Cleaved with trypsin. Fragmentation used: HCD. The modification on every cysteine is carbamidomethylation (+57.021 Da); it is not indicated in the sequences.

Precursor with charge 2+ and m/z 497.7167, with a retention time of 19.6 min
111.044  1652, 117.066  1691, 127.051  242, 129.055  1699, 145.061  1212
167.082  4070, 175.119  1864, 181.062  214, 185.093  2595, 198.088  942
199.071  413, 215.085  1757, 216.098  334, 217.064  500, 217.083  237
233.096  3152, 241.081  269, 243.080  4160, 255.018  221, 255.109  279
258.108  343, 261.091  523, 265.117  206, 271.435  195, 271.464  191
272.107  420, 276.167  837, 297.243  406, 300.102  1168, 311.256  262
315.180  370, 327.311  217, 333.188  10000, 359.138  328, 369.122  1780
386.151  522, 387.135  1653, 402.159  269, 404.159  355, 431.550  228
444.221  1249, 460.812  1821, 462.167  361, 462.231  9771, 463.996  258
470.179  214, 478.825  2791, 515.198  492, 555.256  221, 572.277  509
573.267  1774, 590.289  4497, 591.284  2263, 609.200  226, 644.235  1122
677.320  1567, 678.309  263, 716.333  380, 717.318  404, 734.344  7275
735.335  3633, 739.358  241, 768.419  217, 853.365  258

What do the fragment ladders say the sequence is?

The precursor sits at m/z 497.7167 with charge 2+, so the neutral mass is 993.419 Da.

Reading from the C-terminal end, the y series starts at water plus a proton (19.018):
y1 175.119: +156.101 = R
y2 276.167: +101.048 = T
y3 333.188: +57.021 = G
y4 462.231: +129.043 = E
y5 590.289: +128.058 = Q
y6 677.320: +87.031 = S
y7 734.344: +57.024 = G
Mass difference, last y ion to MH+: 260.08 = a mass that would fit E + M

Sequence with mass gaps: [260.08]GSQEGTR.

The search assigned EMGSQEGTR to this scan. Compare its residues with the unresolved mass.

EM accounts for the 260.08 gap (calc. 260.083).
Peptide mass: 993.419 Da (calculated).

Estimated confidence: 99%
Peak labels:
ion	m/z
y3	333.188
y4	462.231
y7	734.344
y5	590.289
b2-H2O	243.080
a2	233.096
y1	175.119
y5-NH3	573.267
int GS-CO	117.066
b4-H2O	387.135
y6	677.320
y4-H2O	444.221
int GS	145.061
b3-H2O	300.102
b6-H2O	644.235
int SQ-H2O	198.088
y2	276.167
b2	261.091
y5-H2O	572.277
b5-H2O	515.198
y7-NH3	717.318
y7-H2O	716.333
y3-H2O	315.180
int MGSQ	404.159
int QE	258.108
int SQ	216.098
int GS-H2O	127.051